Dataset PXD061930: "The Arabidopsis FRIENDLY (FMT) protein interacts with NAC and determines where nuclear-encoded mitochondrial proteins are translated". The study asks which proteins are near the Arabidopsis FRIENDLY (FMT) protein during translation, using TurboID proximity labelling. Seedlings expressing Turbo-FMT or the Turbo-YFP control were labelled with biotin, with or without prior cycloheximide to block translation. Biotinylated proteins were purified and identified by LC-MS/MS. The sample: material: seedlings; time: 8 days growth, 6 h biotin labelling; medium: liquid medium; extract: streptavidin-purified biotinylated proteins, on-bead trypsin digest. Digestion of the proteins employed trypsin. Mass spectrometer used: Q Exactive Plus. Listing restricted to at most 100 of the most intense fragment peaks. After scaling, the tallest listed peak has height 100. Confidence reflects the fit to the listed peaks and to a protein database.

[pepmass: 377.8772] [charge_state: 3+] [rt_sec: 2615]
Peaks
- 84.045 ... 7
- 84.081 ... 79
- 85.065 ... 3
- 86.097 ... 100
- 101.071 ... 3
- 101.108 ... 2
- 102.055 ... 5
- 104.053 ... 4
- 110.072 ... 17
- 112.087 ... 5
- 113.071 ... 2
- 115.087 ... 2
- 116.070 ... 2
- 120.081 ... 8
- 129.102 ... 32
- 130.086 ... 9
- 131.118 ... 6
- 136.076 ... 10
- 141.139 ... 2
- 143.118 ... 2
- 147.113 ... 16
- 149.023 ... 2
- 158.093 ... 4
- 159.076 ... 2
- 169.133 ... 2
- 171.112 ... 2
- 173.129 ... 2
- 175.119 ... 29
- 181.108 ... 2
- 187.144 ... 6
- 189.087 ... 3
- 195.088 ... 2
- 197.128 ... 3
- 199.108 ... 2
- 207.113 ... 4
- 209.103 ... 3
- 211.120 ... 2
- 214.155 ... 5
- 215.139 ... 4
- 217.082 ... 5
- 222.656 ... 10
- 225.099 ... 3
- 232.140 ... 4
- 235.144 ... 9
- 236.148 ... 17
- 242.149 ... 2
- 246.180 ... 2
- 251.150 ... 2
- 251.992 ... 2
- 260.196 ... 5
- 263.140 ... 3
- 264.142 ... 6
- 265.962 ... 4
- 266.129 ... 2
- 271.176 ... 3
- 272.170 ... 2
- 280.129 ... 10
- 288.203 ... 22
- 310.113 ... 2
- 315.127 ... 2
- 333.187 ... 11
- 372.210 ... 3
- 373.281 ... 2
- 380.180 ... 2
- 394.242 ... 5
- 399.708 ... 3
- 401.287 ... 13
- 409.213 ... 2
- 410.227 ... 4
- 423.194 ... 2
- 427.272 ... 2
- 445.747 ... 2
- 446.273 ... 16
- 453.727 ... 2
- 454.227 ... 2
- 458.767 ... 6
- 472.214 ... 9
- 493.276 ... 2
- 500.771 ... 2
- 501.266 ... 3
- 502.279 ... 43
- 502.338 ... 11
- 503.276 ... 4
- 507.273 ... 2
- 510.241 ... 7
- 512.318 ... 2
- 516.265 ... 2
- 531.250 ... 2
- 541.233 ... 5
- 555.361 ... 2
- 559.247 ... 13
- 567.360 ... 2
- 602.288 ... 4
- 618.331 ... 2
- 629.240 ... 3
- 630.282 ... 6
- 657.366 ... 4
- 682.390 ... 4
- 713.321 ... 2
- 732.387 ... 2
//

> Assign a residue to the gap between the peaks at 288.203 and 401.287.
Difference 113.084, in line with leucine or isoleucine (L/I) (residue mass 113.084).

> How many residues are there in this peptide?
It contains 10 residues.

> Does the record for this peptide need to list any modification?
No, there is none to report.

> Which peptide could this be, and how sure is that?
AREDSATILR
Match confidence: 0.98

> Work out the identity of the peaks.
175.119 = y1, 288.203 = y2, 401.287 = y3, 502.338 = y4, 472.214 = b4, 559.247 = b5, 280.129 = b5(2+), 630.282 = b6, 158.093 = y1-NH3, 271.176 = y2-NH3, 555.361 = y5-H2O, 211.120 = b2-NH3, 541.233 = b5-H2O, 713.321 = b7-H2O, 531.250 = a5, 602.288 = a6, 84.045 = immonium E-H2O, 86.097 = immonium L/I, 102.055 = immonium E, 112.087 = immonium R-NH3

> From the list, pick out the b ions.
b4, b5 and b6.

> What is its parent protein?
Protein CELLULOSE SYNTHASE INTERACTIVE 1 (CSI1, F4IIM1), residues 551 to 560 (shared; other genes: 2).